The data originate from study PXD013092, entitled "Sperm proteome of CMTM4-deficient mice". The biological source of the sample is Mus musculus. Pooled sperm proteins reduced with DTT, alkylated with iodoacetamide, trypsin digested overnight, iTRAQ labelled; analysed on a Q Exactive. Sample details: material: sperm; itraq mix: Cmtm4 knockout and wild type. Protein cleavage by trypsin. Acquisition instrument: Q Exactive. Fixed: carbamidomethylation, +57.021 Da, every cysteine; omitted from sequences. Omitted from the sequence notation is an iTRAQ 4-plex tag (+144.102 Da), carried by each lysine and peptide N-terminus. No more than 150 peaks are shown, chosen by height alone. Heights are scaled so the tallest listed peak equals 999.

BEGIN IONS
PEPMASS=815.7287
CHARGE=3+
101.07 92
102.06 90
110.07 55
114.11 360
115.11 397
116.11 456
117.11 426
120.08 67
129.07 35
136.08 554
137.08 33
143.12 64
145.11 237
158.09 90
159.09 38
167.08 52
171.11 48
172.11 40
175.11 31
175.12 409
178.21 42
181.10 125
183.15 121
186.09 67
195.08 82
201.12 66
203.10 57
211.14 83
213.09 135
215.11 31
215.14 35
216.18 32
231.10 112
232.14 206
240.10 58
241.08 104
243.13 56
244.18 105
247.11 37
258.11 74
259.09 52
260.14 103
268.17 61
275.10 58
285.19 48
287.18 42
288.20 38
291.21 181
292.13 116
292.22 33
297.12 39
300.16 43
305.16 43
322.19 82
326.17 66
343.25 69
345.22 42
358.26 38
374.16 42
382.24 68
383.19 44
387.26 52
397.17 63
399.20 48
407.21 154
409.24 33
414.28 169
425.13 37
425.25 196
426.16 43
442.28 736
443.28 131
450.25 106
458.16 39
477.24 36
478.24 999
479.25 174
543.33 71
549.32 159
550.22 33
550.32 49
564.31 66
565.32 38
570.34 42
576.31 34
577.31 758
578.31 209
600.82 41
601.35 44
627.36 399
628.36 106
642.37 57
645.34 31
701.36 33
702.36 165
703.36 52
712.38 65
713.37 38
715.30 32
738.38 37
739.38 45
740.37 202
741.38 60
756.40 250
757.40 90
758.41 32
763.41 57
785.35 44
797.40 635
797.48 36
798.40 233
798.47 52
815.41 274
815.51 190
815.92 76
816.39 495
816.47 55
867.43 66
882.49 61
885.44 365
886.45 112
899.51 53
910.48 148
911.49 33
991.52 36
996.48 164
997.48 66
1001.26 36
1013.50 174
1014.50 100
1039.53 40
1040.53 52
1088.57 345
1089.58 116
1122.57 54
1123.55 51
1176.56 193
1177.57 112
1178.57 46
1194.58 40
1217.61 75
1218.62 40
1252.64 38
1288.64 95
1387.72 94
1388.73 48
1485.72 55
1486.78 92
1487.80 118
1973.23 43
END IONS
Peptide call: DFAVYGLETEYQEEGQPLGR (prob. 99%)
Mods: only the fixed ones
Mass error: +1.0 ppm
Intensity explained: 69%
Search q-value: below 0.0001
Source protein: SUN domain-containing protein 1 (Sun1, Q9D666)
Protein positions: 841-860
Precursor neutral mass: 2444.164 Da
Residues whose order the peaks leave open: T9-E10
Marked peaks:
478.24	b3
577.31	b4
442.28	y4
797.40	b6
136.08	Imm-Y
116.11	reporter
117.11	reporter
175.12	y1
627.36	y6
115.11	reporter
885.44	y8
114.11	reporter
756.40	y7
145.11	tag ion
798.40	b6 isotope
578.31	b4 isotope
232.14	y2
740.37	b5
425.25	y4-NH3
1176.56	y10
479.25	b3 isotope
1013.50	y9
996.48	y9-NH3
549.32	a4
407.21	b2
910.48	b7
213.09	int. ET-H2O
443.28	y4 isotope
183.15	int. PL-CO
292.13	int. YQ
1177.57	y10 isotope
231.10	int. ET
886.45	y8 isotope
450.25	a3
628.36	y6 isotope
241.08	int. EE-H2O
260.14	b1
1014.50	y9 isotope
101.07	Imm-Q
102.06	Imm-E
158.09	y1-NH3
757.40	y7 isotope
211.14	int. PL
258.11	int. QE
186.09	int. GQ
120.08	Imm-F
867.43	y8-H2O
997.48	y9-NH3 isotope
712.38	a5
143.12	int. AV-CO
882.49	a7
268.17	int. PLG
741.38	b5 isotope
240.10	int. QE-H2O
203.10	int. ET-CO
243.13	int. LE
1122.57	b9-H2O
259.09	int. EE
1040.53	b8 isotope
550.32	a4 isotope
171.11	int. AV
1178.57	y10 2nd isotope
300.16	int. GLE
570.34	y5
345.22	y3
1039.53	b8
738.38	y7-H2O
215.14	int. LE-CO
137.08	Imm-Y isotope
911.49	b7 isotope
550.22	int. EYQE
758.41	y7 2nd isotope
215.11	y2-NH3